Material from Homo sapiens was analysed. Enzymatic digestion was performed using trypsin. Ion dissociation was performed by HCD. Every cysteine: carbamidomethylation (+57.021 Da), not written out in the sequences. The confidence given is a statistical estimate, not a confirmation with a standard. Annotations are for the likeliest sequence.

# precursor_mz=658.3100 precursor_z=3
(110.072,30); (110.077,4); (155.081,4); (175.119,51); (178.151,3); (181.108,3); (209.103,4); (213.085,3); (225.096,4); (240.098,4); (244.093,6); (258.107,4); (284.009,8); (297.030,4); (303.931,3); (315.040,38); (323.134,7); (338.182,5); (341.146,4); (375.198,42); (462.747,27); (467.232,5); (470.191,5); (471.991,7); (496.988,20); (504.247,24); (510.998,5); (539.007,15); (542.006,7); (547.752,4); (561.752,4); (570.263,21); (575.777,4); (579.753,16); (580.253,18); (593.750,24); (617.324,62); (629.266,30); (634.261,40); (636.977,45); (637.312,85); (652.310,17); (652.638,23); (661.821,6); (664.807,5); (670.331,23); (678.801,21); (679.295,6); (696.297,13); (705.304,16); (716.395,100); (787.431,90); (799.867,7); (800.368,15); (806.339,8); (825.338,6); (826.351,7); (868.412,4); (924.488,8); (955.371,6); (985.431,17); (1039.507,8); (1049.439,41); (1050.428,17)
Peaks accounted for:
716.395,y(6)
787.431,y(7)
637.312,precursor-CH4SO(3+) isotope
617.324,y(5)
175.119,y(1)
636.977,precursor-CH4SO(3+)
375.198,y(3)
1049.439,b(9)
634.261,b(5)
110.072,imm H
629.266,b(11)(2+)
462.747,y(8)(2+)
504.247,y(4)
593.750,b(10)(2+)
670.331,y(12)(2+)
652.638,precursor-NH3(3+)
570.263,b(5)-CH4SO
678.801,b(12)(2+)
985.431,b(9)-CH4SO
652.310,precursor-H2O(3+)
705.304,b(6)
924.488,y(8)
1039.507,y(9)
806.339,b(7)
799.867,b(14)(2+)
244.093,int. QD
661.821,y(12)-NH3(2+)
209.103,int. HA
575.777,y(10)-NH3(2+)
181.108,int. HA-CO
Peptide call: RSM[Oxidation]QDATQDHAVLEAER
Certainty: 0.99
Lower-ranked matches: none close
Mods: oxidation on M3; Monoisotopic mass: 1971.9069 Da; Precursor mass error: +0.7 ppm; Matched intensity: 76%; Bond coverage: 11 of 16; Measured neutral mass: 1971.908 Da; Stretches of unproven order: R1-D5, A15-E16